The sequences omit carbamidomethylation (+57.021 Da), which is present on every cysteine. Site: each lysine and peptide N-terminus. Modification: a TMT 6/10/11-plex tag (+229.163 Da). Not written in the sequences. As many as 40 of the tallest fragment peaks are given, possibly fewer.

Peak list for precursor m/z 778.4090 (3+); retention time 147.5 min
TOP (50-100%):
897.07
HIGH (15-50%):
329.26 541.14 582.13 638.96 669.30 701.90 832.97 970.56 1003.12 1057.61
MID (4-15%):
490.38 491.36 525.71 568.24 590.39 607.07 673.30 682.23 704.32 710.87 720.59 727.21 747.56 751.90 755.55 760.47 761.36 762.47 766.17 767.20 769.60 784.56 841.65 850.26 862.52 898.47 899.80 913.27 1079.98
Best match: ATHPDLADLLSGMLQPDPGR, probable
Modifications: only the fixed ones; Theoretical neutral mass: 2332.2048 Da; Error: +0.1 ppm; Intensity explained: 59%; Bonds covered: 8 of 19; Source protein: CAMK family protein kinase (PAPYR_6907, A0ABQ8UGN9); Position in protein: 242-261; Protein's organism: Paratrimastix pyriformis; Measured neutral mass: 2332.205 Da; Order taken from the database: A1-L9, M13-L14, P16-D17, P18-G19
Fragment matches: y3 (329.26), y5 (541.14), b9^2 (582.13), b10^2 (638.96), y6 (669.30), b12-H2O^2 (701.90), b12^2 (710.87), b14^2 (832.97), b15^2 (897.07), y9 (970.56), b17^2 (1003.12), y10 (1057.61), b19^2 (1079.98)

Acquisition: The sample was taken from Paratrimastix pyriformis. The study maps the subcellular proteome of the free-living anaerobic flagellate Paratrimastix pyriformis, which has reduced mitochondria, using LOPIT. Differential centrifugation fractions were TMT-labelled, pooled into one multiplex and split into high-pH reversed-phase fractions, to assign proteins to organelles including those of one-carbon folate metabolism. Sample details: material: cells; tmt channels: differential centrifugation subcellular fractions (LOPIT). The digest was prepared with trypsin. MS2 spectra: CID, acquired on Orbitrap Fusion. Fragments were measured at unit resolution, so match them within 0.5 m/z.